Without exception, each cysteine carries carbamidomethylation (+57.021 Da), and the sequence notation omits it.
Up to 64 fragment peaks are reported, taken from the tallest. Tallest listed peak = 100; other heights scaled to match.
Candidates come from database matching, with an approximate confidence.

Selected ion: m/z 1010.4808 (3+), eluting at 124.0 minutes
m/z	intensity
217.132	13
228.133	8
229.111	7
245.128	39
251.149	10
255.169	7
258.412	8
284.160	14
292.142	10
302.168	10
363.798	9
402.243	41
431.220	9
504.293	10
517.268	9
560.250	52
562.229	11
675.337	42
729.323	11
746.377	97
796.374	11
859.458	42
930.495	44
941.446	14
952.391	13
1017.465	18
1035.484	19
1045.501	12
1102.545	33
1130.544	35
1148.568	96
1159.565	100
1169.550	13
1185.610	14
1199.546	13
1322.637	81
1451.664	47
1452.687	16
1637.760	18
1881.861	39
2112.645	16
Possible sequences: {"GPHLVQSDNSIPFWEYGGDAIASADNIR": "99%"}
Modified residues: none; Chemical formula: C134H197N37O44; Bond coverage: 16 of 27; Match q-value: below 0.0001
What each peak is: 217.132 internal-PF-CO | 228.133 internal-VQ | 245.128 internal-PF | 251.149 internal-HL | 292.142 b3+ | 402.243 y3+ | 504.293 b5+ | 517.268 y4+ | 560.250 internal-PFWE | 675.337 y6+ | 746.377 y7+ | 859.458 y8+ | 930.495 y9+ | 941.446 y17++ | 1017.465 b10-H2O+ | 1035.484 b10+ | 1102.545 y11+ | 1130.544 b11-H2O+ | 1148.568 b11+ | 1159.565 y12+ | 1169.550 b22-NH3++ | 1199.546 y22++ | 1322.637 y13+ | 1451.664 y14+ | 1637.760 y15+ | 1881.861 y17+

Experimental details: The origin of the sample is Mytilus edulis. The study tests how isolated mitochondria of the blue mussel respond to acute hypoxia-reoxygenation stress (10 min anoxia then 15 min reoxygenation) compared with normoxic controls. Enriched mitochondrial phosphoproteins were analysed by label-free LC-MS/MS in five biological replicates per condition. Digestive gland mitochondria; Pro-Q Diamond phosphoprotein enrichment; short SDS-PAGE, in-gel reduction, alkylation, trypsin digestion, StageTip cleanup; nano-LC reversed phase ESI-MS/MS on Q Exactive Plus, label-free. The sample: material: digestive gland mitochondria; extract: phosphoprotein enrichment; treatment: hypoxia-reoxygenation (10 min anoxia, 15 min reoxygenation). The digesting enzyme was trypsin.